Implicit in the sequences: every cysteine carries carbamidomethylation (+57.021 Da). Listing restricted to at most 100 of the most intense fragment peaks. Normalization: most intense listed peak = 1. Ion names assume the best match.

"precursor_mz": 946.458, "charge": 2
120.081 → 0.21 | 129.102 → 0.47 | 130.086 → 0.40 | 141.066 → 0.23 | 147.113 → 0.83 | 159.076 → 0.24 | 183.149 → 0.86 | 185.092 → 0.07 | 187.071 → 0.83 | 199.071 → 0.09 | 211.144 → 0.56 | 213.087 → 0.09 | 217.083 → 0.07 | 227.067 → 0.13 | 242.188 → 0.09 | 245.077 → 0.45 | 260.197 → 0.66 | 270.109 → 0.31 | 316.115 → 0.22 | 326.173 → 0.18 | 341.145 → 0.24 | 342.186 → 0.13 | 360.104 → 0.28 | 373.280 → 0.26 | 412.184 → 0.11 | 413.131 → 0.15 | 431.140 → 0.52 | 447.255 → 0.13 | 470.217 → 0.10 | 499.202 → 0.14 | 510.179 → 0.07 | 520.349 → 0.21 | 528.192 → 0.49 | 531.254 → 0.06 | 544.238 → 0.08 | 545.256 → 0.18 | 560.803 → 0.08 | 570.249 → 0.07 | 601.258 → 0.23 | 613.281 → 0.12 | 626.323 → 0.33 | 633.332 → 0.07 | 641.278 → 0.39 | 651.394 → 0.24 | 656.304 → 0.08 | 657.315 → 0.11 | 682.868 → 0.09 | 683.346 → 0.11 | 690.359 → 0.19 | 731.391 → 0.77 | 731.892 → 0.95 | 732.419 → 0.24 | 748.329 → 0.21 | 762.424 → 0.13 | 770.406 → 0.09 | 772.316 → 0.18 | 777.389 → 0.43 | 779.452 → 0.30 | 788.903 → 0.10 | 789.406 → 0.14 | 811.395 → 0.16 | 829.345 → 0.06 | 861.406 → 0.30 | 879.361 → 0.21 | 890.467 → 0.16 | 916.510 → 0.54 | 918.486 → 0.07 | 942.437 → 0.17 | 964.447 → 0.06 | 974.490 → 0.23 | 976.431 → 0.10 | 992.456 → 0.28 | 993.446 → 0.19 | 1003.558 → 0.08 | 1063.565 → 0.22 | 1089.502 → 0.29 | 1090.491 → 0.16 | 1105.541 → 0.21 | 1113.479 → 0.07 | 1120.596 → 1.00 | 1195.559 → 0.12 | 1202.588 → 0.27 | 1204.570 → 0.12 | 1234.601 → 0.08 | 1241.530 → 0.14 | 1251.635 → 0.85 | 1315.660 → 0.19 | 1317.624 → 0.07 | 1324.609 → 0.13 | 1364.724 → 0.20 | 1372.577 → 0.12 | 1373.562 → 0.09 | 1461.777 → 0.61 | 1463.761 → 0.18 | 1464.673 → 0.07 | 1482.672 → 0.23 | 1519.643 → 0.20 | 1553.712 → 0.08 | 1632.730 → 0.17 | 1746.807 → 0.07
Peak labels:
y1	147.113
y2	260.197
y3	373.280
y4	520.349
y5	651.394
y6	779.452
y7	916.510
y8	1063.565
y9	1120.596
y9^2+	560.803
y10	1251.635
y10^2+	626.323
y11	1364.724
y11^2+	682.868
y12	1461.777
y12^2+	731.391
y13^2+	788.903
b2	187.071
b3	316.115
b4	431.140
b5	528.192
b6	641.278
b7	772.316
b8	829.345
b10	1113.479
b11	1241.530
b12	1372.577
b13	1519.643
b14	1632.730
y1-H2O	129.102
y1-NH3	130.086
y2-H2O	242.188
y6-NH3	762.424
y10-NH3	1234.601
b4-H2O	413.131
b5-H2O	510.179
a2	159.076
a6	613.281
int. PI-CO	183.149
int. DP-CO	185.092
int. PI	211.144
int. DP	213.087
int. DE-CO	217.083
int. DE-H2O	227.067
int. DE	245.077
int. DPI	326.173
int. PIM	342.186
int. DED	360.104
int. GFHQ	470.217
int. FHQM	544.238
Imm-F	120.081
y12^2+ 13C	731.892
y13^2+ 13C	789.406
What it could be:
#1 ADEDPIMGFHQMFLLK - 99%
Bonds covered: 14 of 15; Protein: Nuclear transport factor 2 (NUTF2, P61970); Observed mass: 1890.901 Da

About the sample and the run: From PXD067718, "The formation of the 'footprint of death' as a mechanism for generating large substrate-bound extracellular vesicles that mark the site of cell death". Sample source (organism): Homo sapiens. The study describes a substrate-bound membranous 'footprint of death' (FOOD) left by retracting apoptotic cells, which vesicularises into large extracellular vesicles. Label-free proteomics compared proteins in FOOD enriched in situ from A431 cells after apoptosis induction with proteins in apoptotic cells. Each sample was separated by gel electrophoresis into 10 bands analysed separately. The protein sample was treated with trypsin for digestion. How were the spectra acquired? On Orbitrap Eclipse, using HCD.